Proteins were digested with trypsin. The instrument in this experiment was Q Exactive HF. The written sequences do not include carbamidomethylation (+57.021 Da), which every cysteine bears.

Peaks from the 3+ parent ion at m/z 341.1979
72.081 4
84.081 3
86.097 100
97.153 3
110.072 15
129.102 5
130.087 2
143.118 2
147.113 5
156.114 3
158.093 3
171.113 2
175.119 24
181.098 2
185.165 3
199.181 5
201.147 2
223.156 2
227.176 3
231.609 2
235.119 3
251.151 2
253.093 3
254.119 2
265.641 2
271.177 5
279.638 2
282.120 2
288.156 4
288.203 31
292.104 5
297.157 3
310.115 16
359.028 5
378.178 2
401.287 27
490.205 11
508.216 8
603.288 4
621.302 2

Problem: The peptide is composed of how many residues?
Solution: The peptide has 9 residues.

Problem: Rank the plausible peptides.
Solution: GDHPTIIIR
Confidence: 0.99
Runners-up: -

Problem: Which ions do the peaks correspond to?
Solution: 86.10 imm(L/I) | 110.07 imm(H) | 158.09 y1-NH3 | 175.12 y1 | 199.18 int(II-CO) | 201.15 y3^2+ | 227.18 int(II) | 235.12 int(HP) | 253.09 int(DH) | 271.18 y2-NH3 | 282.12 a3 | 288.20 y2 | 292.10 b3-H2O | 310.12 b3 | 401.29 y3 | 490.21 b5-H2O | 508.22 b5 | 603.29 b6-H2O | 621.30 b6

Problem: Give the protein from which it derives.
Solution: Fatty acid-binding protein, muscle (P41509, Locusta migratoria), residues 101 to 109.

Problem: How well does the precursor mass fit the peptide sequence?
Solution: The calculated m/z comes out at 341.1978, for an error of +0.2 ppm.